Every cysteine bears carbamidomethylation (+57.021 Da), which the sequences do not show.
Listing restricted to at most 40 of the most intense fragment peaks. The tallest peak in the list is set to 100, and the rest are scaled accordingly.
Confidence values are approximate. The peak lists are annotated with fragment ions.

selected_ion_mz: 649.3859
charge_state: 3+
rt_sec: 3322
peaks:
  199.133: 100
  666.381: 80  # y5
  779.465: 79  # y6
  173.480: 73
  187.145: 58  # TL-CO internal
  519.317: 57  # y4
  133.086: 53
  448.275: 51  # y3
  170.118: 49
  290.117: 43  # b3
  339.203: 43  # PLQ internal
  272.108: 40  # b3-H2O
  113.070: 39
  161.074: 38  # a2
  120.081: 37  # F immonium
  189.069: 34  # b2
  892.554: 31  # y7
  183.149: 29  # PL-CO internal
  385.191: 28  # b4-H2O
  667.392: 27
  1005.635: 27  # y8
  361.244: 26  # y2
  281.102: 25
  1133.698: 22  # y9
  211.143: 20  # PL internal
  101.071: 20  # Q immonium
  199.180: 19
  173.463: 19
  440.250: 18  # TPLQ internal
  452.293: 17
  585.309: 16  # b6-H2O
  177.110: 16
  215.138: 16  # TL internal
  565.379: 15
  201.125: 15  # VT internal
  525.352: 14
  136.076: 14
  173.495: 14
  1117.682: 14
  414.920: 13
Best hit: GMTLVTPLQLLLFASK(hib)K
Reliability: 85%
Modified residues: hydroxyisobutyrylation on K16; Precursor mass error: +1.9 ppm; Share of listed intensity explained: 61%; Bond coverage: 10 of 16; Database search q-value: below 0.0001; Protein match: ATP-dependent RNA helicase A (Dhx9, O70133); Location: 1060-1076; Measured neutral mass: 1945.136 Da

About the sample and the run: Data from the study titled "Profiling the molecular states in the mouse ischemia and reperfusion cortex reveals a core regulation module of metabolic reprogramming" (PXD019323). The sample derives from Mus musculus. Proteins were digested with trypsin. Spectra from Q Exactive Plus, fragmentation method HCD.